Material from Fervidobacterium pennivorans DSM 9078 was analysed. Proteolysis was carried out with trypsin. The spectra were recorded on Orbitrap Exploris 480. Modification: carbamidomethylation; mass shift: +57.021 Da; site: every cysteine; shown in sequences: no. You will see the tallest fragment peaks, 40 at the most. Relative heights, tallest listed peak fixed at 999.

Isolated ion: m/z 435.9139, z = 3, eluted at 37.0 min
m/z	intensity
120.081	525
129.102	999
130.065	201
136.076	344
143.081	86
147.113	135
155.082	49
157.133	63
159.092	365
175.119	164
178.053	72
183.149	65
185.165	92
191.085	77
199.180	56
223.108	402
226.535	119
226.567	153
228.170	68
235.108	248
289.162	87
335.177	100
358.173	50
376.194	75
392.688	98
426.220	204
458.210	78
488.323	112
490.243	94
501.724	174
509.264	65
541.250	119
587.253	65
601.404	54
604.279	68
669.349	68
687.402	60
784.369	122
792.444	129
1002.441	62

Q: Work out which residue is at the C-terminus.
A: R = arginine.

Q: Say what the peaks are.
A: y1 +R 175.119 | y2 +N 289.162 | y3 +S 376.194 | y5 +NN 604.279 | b4 488.323 | b5 +L 601.404 | y5-NH3 587.253 | imm. F 120.081

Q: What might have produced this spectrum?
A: KLVFLTNNSNR
ID confidence: 99%

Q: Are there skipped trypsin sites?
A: 1, located after K1.

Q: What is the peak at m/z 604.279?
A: m/z 604.279 is identified as y5, representing the last 5 residues (NNSNR), charge 1+.

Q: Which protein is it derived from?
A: Sugar phosphatase of HAD superfamily (Ferpe_0294, H9UA92), residues 60 to 70.

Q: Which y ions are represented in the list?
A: y1, y2, y3 and y5.